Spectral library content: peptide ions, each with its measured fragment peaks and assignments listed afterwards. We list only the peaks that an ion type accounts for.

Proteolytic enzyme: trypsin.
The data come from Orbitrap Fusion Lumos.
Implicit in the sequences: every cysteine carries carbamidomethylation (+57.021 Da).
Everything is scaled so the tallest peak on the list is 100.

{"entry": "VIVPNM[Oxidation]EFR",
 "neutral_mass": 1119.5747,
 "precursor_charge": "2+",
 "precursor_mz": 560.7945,
 "peaks": [[175.119, 2, "y1"], [185.165, 43, "a2"], [212.103, 2, "int. PN"], [213.159, 48, "b2"], [312.227, 3, "b3"], [322.187, 5, "y2"], [451.229, 1, "y3"], [488.180, 1, "int. PNM[Oxidation]E"], [534.267, 1, "y4-CH4SO"], [598.264, 3, "y4"], [648.309, 4, "y5-CH4SO"], [695.281, 1, "y5-NH3"], [712.307, 9, "y5"], [745.361, 66, "y6-CH4SO"], [792.334, 6, "y6-NH3"], [809.359, 100, "y6"], [844.430, 20, "y7-CH4SO"], [908.428, 24, "y7"], [1021.509, 1, "y8"]]}
Probability correct: 0.99

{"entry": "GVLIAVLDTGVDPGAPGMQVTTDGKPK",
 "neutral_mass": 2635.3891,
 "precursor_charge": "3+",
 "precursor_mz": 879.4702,
 "peaks": [[129.102, 12, "a2"], [155.081, 7, "int. PG"], [157.097, 8, "b2"], [185.128, 4, "int. IA"], [199.180, 5, "int. LI-CO"], [226.118, 7, "int. PGA"], [227.175, 4, "int. LI"], [228.134, 6, "int. QV"], [244.165, 15, "y2"], [270.109, 5, "int. DPG"], [270.181, 36, "b3"], [284.196, 5, "int. IAV"], [298.210, 7, "int. LIA"], [341.146, 6, "int. DPGA"], [373.171, 12, "int. DTGV"], [383.265, 8, "b4"], [397.280, 4, "int. VLIA"], [414.180, 7, "int. PGMQ"], [426.306, 6, "a5"], [429.282, 9, "y4"], [454.300, 13, "b5"], [513.249, 7, "int. PGMQV"], [525.376, 5, "a6"], [553.371, 10, "b6"], [645.356, 5, "y6"], [746.404, 13, "y7"], [845.471, 8, "y8"], [973.528, 6, "y9"], [1161.592, 5, "y11"], [1258.643, 100, "y12"], [1329.674, 4, "y13"], [1386.700, 7, "y14"], [1465.749, 5, "y15-H2O"], [1483.754, 73, "y15"], [1598.785, 7, "y16"]]}
Probability correct: 0.99

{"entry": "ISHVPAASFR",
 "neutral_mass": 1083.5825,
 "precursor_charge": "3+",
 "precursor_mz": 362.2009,
 "peaks": [[110.071, 79, "H immonium"], [112.087, 6, "R-NH3 immonium"], [120.080, 40, "F immonium"], [158.092, 21, "y1-NH3"], [175.118, 70, "y1"], [197.103, 19, "int. SH-CO"], [207.112, 33, "int. SF-CO"], [209.139, 13, "int. HV-CO"], [225.098, 100, "int. SH"], [235.108, 7, "int. SF"], [237.134, 12, "int. HV"], [305.158, 36, "y2-NH3"], [320.170, 37, "b3-H2O"], [322.187, 30, "y2"], [324.166, 44, "int. SHV"], [324.677, 7, "y6^2"], [338.182, 94, "b3"], [392.192, 12, "y3-NH3"], [437.250, 45, "b4"], [462.247, 9, "y4-H2O"], [480.255, 62, "y4"], [551.292, 49, "y5"], [631.323, 10, "y6-NH3"], [648.344, 99, "y6"], [747.414, 13, "y7"]]}
Probability correct: 0.99